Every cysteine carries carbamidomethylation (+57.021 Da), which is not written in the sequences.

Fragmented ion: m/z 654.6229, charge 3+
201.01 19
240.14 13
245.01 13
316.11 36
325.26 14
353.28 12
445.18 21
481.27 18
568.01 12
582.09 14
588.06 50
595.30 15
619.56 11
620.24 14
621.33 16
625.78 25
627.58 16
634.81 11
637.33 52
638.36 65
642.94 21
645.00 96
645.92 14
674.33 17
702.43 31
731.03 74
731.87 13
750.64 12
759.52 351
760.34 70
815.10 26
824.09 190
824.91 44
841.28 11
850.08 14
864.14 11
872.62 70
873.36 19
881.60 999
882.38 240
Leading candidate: SLDEGGDGPHGVM[Oxidation]SGTTGSGK
Confidence: 90%
Mods: oxidation on M13
Elemental formula: C77H124N24O34S
Calculated mass: 1960.8432 Da
Intensity explained: 64%
Bond coverage: 5 of 20
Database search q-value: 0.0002
Protein: ESX-5 secretion system protein EccC5 (eccC5, P9WNA5)
Position in protein: 485-505
Organism: Mycobacterium tuberculosis
Order not shown by the fragments: S1-L2, G8-K21
Assigned peaks:
201.01 19 ?
240.14 13 ?
245.01 13 ?
316.11 36 b3
325.26 14 ?
353.28 12 ?
445.18 21 b4
481.27 18 ?
568.01 12 ?
582.09 14 ?
588.06 50 y19³⁺
595.30 15 ?
619.56 11 ?
620.24 14 ?
621.33 16 ?
625.78 25 ?
627.58 16 ?
634.81 11 ?
637.33 52 ?
638.36 65 ?
642.94 21 ?
645.00 96 y14²⁺
645.92 14 ?
674.33 17 ?
702.43 31 y15²⁺
731.03 74 ?
731.87 13 ?
750.64 12 ?
759.52 351 y17²⁺
760.34 70 ?
815.10 26 ?
824.09 190 y18²⁺
824.91 44 ?
841.28 11 ?
850.08 14 ?
864.14 11 ?
872.62 70 ?
873.36 19 ?
881.60 999 y19²⁺
882.38 240 ?

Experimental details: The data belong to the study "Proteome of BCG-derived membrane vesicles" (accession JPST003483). Sample organism: Mycobacterium tuberculosis variant bovis BCG. The proteomes of membrane vesicles (extracellular vesicles) from Mycobacterium bovis BCG were compared between two culture conditions: static culture in Sauton's medium, used for vaccine production, and planktonic culture in Mueller-Hinton II broth. Two samples came from each condition. Recorded for this sample: strain: BCG; material: membrane vesicles; extract: SDS-PAGE in-gel tryptic digest. The digesting enzyme was trypsin. Mass spectrometer: LTQ Orbitrap Velos Pro. Expect fragment mass errors of up to 0.5 m/z.